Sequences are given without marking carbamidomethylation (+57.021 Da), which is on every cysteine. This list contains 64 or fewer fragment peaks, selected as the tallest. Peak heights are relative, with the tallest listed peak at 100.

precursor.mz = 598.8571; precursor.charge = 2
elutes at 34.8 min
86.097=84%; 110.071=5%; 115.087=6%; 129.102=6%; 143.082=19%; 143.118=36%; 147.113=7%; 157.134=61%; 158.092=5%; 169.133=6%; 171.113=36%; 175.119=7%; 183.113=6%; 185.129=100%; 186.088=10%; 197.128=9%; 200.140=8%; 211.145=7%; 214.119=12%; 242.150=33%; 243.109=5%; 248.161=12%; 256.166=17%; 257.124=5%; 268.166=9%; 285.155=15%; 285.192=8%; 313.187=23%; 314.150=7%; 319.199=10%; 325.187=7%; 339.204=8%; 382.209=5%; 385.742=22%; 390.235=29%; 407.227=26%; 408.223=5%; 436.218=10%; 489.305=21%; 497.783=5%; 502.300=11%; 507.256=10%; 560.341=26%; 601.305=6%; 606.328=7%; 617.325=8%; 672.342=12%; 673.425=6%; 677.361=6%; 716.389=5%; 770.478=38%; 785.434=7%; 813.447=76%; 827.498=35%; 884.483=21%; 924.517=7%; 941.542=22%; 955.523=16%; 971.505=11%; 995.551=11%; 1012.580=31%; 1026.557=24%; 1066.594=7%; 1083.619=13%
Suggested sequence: IAANGPLAVAATK [good]
Modified residues: none; Chemical formula: C53H93N15O16; Intensity explained: 69%; Bonds covered: 12 of 12; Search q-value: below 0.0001; Neutral mass: 1195.700 Da; Residues whose order the peaks leave open: none
Peaks accounted for: Imm-L/I 86.097; int AA-CO 115.087; y1-H2O 129.102; int AA 143.082; int AV-CO 143.118; y1 147.113; a2 157.134; int AN-CO 158.092; int AV 171.113; b2 185.129; int AN 186.088; int PL 211.145; int AVA 242.150; int ANG 243.109; y2 248.161; b3 256.166; int AAN 257.124; int GPL 268.166; int AVAA 313.187; y3 319.199; int GPLA 339.204; int NGPL 382.209; y8²⁺ 385.742; y4 390.235; y5 489.305; b6-NH3 507.256; y6 560.341; y7 673.425; y8 770.478; y9 827.498; y10-NH3 924.517; y10 941.542; y11-NH3 995.551; y11 1012.580; y12-NH3 1066.594; y12 1083.619

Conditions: Source species: Frankia alni ACN14a. Experimental condition: strain: ACN14a. The sample was digested using trypsin. Tandem mass spectra were obtained on Q Exactive.